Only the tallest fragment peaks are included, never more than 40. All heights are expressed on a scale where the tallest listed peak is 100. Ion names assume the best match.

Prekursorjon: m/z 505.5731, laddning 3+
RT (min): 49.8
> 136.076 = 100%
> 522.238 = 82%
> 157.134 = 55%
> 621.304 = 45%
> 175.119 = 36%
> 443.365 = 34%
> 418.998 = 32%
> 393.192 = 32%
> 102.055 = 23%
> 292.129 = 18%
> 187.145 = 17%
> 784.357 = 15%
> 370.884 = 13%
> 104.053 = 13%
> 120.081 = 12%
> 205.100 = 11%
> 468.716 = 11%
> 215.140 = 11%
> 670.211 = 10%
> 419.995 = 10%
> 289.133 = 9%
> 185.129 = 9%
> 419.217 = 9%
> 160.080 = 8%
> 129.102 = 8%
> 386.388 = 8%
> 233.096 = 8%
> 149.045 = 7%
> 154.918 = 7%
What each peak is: 102.055 is imm(E); 104.053 is imm(M); 136.076 is imm(Y); 157.134 is a2; 175.119 is y1; 185.129 is b2; 205.100 is int MT-28; 233.096 is int MT; 289.133 is y2-17; 292.129 is int QY; 393.192 is y3; 522.238 is y4; 621.304 is y5
Proposed sequence: ALMTGEQYVESMR
Estimated confidence: 99%
Modifications: none
Chemical formula: C63H103N17O22S2
Calculated mass: 1513.6905 Da
Precursor mass error: +4.6 ppm
Share of listed intensity explained: 67%
Cleavages seen: 5 of 12
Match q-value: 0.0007
Protein: 4-hydroxybutyryl-CoA dehydratase/vinylacetyl-CoA-Delta-isomerase (HMPREF9195_01869, A0AA87NQI7)
Residues: 2-14
Precursor neutral mass: 1513.697 Da
Residues whose order the peaks leave open: A1-L2, M3-Y8, S11-M12

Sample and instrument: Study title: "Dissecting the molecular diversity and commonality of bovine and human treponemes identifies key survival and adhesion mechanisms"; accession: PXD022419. Digestion was done with trypsin. Instrument used: Q Exactive.